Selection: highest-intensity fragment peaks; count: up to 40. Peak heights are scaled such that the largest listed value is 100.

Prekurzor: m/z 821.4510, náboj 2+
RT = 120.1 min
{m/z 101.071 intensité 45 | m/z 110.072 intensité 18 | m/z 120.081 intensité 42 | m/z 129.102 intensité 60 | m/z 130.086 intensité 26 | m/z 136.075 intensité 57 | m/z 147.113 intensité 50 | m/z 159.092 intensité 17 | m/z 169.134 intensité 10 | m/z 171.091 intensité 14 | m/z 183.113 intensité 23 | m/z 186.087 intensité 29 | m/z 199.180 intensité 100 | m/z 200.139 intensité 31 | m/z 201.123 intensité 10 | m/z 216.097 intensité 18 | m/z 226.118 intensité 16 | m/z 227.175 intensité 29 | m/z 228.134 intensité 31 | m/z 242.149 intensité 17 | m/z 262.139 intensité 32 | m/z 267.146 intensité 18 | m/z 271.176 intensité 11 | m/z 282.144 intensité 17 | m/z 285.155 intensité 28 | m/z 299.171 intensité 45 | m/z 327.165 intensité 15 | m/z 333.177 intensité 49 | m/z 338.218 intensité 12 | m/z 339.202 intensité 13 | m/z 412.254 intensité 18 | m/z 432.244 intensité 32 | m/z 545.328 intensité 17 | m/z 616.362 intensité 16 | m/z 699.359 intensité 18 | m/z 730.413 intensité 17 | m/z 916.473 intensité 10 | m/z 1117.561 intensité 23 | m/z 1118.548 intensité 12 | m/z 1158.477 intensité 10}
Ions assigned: imm Q at 101.071; y1-H2O at 129.102; y1-NH3 at 130.086; y1 at 147.113; imm W at 159.092; internal-LS-H2O at 183.113; internal-QG at 186.087; a2 at 199.180; internal-LS at 201.123; b2 at 227.175; internal-IQ at 242.149; y2 at 262.139; internal-IQG at 299.171; y3 at 333.177; b4 at 412.254; y4 at 432.244; y5 at 545.328; y6 at 616.362; y13-H2O²⁺ at 699.359; y7 at 730.413; y10 at 1117.561
Top candidate: LIQGLSNWNALVADK, possible, 50%; else LLQGLSNWNALVADK, possible, 50%
Leucine and isoleucine cannot be told apart here.
Precursor neutral mass: 1640.887 Da

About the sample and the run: The enzyme used for digestion was trypsin. Acquired on Q Exactive with HCD.